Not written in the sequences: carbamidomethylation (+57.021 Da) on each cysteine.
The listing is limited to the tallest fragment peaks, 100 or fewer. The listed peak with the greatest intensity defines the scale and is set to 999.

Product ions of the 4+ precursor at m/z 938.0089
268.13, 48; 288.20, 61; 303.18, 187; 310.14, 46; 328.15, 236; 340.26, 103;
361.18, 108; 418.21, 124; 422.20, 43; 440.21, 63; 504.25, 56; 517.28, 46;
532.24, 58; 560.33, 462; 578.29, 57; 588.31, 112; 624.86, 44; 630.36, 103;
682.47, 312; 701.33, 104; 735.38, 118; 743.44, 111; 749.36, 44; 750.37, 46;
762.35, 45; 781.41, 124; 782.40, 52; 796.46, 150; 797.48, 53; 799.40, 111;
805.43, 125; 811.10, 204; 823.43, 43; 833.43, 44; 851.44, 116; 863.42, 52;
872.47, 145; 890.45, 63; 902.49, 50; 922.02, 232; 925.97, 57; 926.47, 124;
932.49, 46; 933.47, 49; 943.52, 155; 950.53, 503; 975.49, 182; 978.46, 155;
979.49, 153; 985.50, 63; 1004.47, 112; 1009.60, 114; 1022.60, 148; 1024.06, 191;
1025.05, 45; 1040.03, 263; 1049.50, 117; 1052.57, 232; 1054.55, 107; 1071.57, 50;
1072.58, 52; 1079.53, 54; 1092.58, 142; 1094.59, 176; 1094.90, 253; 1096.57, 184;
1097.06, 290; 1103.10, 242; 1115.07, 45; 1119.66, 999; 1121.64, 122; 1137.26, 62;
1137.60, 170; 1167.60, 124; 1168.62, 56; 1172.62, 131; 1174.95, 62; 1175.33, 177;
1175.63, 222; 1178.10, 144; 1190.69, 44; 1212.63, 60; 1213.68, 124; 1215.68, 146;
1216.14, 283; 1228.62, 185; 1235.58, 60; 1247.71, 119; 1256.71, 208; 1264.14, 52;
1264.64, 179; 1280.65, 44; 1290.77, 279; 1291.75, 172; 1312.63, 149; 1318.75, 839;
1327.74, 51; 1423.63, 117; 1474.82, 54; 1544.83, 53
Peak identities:
288.20: y2
310.14: PET-H2O internal
328.15: PET internal
340.26: b3
532.24: PETGF internal
560.33: y10^2
682.47: y6
796.46: b7
797.48: y7
811.10: y23^3
823.43: b16^2
922.02: y17^2
950.53: y18^2
1022.60: y9
1024.06: y19^2
1052.57: y20^2
1094.59: y32^3
1103.10: y21^2
1119.66: y10
1137.26: y33^3
1137.60: y33^3 isotope
1167.60: y22^2
1174.95: y34^3
1190.69: b11
1212.63: y35^3
1216.14: y23^2
1247.71: b12
1256.71: y11
1318.75: b13
1327.74: y12
1474.82: y13
1544.83: b15
Candidate: ILLQGDRPPSLGAPETGFGPSAIFAHPPQDLPALLR
Confidence: very high
Modified residues: none; Elemental formula: C172H270N46O48; Precursor mass error: -1.0 ppm; Explained intensity: 47%; Protein match: Uncharacterized protein (MXAN_2602, Q1D952); Species: Myxococcus xanthus; Neutral mass: 3748.006 Da; Residues the ladder does not order: G5-R7, P8-L11, P20-I23, P28-Q29, L31-L34, L35-R36

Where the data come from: The sample comes from Myxococcus xanthus DK 1622. Conditions of this sample: strain: DK1622 derivative. Proteolysis was carried out with trypsin. Measurements were performed with Q Exactive as the instrument.